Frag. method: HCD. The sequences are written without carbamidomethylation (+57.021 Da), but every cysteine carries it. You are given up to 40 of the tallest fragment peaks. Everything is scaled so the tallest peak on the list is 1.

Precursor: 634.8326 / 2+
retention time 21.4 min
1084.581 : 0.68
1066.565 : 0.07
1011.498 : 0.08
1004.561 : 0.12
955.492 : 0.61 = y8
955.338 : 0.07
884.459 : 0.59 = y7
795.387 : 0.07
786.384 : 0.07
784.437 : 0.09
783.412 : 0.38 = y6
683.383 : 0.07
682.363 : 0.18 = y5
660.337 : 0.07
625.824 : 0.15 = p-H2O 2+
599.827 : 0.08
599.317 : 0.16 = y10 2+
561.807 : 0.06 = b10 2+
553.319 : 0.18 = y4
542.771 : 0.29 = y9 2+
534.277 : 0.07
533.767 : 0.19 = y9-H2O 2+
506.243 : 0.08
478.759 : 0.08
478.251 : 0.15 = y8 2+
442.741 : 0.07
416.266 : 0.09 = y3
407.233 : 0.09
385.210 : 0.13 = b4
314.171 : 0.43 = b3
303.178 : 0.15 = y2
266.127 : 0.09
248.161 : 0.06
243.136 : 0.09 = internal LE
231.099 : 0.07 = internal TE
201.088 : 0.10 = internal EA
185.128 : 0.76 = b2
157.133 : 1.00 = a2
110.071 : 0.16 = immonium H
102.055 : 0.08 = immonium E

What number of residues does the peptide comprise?
Length: 11 residues.

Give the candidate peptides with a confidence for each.
ALEATTEHIRQ
Posterior probability: 99%

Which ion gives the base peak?
That peak, m/z 157.133, is a2: the first 2 residues (AL), charge 1+, minus CO.

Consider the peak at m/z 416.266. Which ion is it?
The signal at m/z 416.266 is annotated y3: the last 3 residues (IRQ), charge 1+.

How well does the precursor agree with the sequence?
m/z (calc) = 634.8333; error = -1.1 ppm.

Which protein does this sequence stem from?
Talin-1 (TLN1, Q9Y490), residues 2145 to 2155.